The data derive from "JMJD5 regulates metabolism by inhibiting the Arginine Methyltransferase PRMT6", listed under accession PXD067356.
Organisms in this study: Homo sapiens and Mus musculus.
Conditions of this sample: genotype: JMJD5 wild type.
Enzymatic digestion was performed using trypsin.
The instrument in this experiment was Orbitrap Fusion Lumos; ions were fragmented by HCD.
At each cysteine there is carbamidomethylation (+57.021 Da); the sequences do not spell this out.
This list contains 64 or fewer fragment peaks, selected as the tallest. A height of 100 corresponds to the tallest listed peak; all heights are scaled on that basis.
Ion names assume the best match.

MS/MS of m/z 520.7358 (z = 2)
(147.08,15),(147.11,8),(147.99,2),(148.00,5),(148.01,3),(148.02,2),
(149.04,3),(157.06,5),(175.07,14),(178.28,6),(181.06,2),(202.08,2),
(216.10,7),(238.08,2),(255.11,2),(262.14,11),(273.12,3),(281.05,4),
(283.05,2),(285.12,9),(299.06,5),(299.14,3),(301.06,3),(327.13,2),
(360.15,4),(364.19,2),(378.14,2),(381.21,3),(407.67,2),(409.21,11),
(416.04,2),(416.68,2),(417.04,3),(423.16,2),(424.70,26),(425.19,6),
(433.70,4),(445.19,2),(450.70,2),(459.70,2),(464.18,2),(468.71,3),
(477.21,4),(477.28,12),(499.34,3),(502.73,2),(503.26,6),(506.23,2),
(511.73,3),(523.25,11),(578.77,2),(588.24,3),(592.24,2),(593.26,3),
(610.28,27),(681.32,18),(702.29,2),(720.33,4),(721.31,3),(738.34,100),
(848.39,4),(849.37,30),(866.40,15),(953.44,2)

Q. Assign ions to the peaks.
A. y1 147.11, y2 262.14, y3 409.21, y4 523.25, y5 610.28, y6 681.32, y7 738.34, y8 866.40, y8++ 433.70, y9 953.44, b2 175.07, b4 360.15, y4-NH3 506.23, y5-NH3 593.26, y7-H2O 720.33, y7-NH3 721.31, y8-H2O 848.39, y8-NH3 849.37, y8-H2O++ 424.70, y8-NH3++ 425.19, y9-NH3++ 468.71, b2-H2O 157.06, b3-H2O 285.12, a2 147.08, p-H2O++ 511.73, int. SN 202.08, int. SQ 216.10, int. SQG-H2O 255.11, int. SQG 273.12, int. SNFD 464.18

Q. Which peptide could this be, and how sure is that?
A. SSQGASNFDK, confident

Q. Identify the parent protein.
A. Wings apart-like protein homolog (WAPL, Q7Z5K2, Homo sapiens), residues 304 to 313; number of other genes with the same peptide: 1.